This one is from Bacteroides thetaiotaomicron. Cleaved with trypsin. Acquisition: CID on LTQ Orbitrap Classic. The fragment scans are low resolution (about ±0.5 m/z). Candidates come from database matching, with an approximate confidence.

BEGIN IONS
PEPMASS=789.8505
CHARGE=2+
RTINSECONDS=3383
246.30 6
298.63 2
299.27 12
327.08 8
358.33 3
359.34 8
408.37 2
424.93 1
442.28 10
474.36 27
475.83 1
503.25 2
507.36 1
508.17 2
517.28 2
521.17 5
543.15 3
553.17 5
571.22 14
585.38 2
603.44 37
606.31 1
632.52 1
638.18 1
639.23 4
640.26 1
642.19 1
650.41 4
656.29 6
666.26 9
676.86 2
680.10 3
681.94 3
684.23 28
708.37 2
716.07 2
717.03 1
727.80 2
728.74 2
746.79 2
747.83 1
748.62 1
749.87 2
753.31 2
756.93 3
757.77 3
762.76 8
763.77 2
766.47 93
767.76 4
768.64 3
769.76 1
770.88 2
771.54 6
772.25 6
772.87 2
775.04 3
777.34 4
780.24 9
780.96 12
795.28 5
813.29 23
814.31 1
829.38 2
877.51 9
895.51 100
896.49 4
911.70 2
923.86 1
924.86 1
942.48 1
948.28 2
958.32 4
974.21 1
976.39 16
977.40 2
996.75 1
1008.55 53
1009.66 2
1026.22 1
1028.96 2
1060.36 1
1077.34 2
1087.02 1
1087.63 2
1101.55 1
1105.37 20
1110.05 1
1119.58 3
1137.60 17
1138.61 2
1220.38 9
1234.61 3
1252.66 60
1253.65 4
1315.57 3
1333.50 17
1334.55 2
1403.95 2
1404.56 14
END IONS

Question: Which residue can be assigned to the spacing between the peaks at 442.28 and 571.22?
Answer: It works out to 128.94, which fits glutamate (E) (residue mass 129.04).

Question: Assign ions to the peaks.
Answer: y7 at 895.51 | y6 at 766.47 | y10 at 1252.66 | y8 at 1008.55 | y5 at 603.44 | b5 at 684.23 | y4 at 474.36 | b6 at 813.29 | b8 at 1105.37 | y9 at 1137.60 | b10 at 1333.50 | b7 at 976.39 | b11 at 1404.56 | b4 at 571.22 | a2 at 299.27 | precursor-H2O^2+ at 780.96 | b3 at 442.28 | y7-H2O at 877.51 | b9 at 1220.38 | b5-H2O at 666.26 | y3 at 359.34 | b2 at 327.08 | a5 at 656.29 | y2 at 246.30 | b4-H2O at 553.17 | b6-H2O at 795.28 | b7-H2O at 958.32 | y10 M+1 at 1253.65 | y7 M+1 at 896.49 | y10-H2O at 1234.61 | b10-H2O at 1315.57 | y9-H2O at 1119.58 | a4 at 543.15 | y11^2+ at 708.37 | y8 M+1 at 1009.66 | y5-H2O at 585.38 | y9 M+1 at 1138.61 | b7 M+1 at 977.40 | b10 M+1 at 1334.55 | b6 M+1 at 814.31

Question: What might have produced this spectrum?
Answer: YYDELEYEDIAR
Match probability: 0.99
Competing matches: none close

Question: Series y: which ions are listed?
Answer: y2, y3, y4, y5, y6, y7, y8, y9, y10 and y11.